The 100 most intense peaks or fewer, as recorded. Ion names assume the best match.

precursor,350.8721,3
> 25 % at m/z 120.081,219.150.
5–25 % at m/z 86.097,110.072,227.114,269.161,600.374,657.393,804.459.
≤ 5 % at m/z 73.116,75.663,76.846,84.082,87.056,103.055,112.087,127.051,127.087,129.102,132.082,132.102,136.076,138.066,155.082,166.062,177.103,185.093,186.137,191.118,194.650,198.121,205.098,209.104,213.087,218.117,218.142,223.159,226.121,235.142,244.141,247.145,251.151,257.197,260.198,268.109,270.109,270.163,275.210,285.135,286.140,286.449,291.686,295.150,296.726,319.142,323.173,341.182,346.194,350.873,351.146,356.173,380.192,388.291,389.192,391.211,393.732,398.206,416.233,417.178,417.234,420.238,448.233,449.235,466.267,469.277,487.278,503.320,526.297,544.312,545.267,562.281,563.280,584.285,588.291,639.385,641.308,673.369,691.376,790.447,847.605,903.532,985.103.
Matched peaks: 132.102: y1 +L | 260.198: y2 +K | 388.291: y3 +K | 194.650: y3++ | 503.320: y4 +D | 600.374: y5 +P | 657.393: y6 +G | 804.459: y7 +F | 903.532: y8 +V | 247.145: b2 +FV | 186.137: y3-NH3++ | 291.686: y5-H2O++ | 639.385: y6-H2O | 393.732: y7-H2O++ | 219.150: a2 | 350.873: precursor+++ | 127.087: internal GP-CO | 155.082: internal GP | 177.103: internal FG-CO | 185.093: internal PD-CO | 205.098: internal FG | 213.087: internal PD | 257.197: internal KK | 270.109: internal GPD | 341.182: internal PDK | 398.206: internal GPDK | 417.178: internal FGPD | 469.277: internal PDKK | 84.082: immonium K-NH3 | 86.097: immonium L/I | 120.081: immonium F
Proposed peptide: FVFGPDKKL
Confidence: 0.99
Modified residues: none; Formula: C52H79N11O12; Calculated monoisotopic mass: 1049.5910 Da; Mass error: +3.3 ppm; Backbone bonds with an ion: 8 of 8; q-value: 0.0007; Protein: Peroxiredoxin-6 (PRDX6, P30041); Location: 135-143; Observed mass: 1049.594 Da

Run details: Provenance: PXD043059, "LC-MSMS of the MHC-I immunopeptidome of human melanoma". Material from Homo sapiens was analysed. The sample: extract: MHC class I immunoprecipitated peptides. Keep in mind that nobody digested this sample with a protease before measuring it. Measurements were performed with orbitrap as the instrument.